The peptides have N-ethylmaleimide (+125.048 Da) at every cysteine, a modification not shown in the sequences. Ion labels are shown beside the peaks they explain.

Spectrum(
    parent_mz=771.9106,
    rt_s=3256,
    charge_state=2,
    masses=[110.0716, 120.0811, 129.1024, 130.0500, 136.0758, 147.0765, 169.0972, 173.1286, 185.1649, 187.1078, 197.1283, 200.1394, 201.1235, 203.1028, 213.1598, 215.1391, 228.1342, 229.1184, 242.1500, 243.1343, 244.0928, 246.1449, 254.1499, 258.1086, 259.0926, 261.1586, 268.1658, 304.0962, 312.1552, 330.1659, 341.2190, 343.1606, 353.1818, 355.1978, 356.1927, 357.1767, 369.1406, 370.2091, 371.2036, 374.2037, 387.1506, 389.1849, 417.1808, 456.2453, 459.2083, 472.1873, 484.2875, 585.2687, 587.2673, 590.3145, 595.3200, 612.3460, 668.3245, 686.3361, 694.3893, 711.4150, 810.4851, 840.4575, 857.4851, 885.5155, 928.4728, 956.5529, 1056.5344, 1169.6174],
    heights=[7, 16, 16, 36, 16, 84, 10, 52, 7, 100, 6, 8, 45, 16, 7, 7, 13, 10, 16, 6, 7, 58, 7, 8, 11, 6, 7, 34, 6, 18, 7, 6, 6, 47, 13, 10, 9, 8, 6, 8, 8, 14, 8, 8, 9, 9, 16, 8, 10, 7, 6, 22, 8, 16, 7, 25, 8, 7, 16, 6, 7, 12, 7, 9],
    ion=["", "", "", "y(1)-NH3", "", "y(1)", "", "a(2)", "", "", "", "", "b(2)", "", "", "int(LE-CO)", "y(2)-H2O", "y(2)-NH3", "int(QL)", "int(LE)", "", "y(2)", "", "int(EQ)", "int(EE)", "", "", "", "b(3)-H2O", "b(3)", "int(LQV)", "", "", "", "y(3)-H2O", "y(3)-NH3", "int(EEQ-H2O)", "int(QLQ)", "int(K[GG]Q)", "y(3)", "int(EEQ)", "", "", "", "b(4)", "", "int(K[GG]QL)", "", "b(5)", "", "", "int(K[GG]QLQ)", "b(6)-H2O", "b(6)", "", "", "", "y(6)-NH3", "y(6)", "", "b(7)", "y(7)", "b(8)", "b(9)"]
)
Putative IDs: {"SLEEQVK[GG]QLQVQ": "secure, 99%"}
Molecular formula: C65H111N19O24
Calculated mass: 1541.8049 Da
Error: +1.1 ppm
Cleavages seen: 10 of 11
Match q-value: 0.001
Measured neutral mass: 1541.807 Da
Stretches of unproven order: S1-L2

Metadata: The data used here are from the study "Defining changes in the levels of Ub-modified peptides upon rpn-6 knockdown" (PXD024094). The origin of the sample is Caenorhabditis elegans. The sample: material: whole worms; genotype: wild type; time: day 5 of adulthood; extract: diGly (K-ε-GG) peptide enrichment; treatment: vector RNAi (control). Enzyme: trypsin. MS instrument: Q Exactive HF | fragmentation: HCD.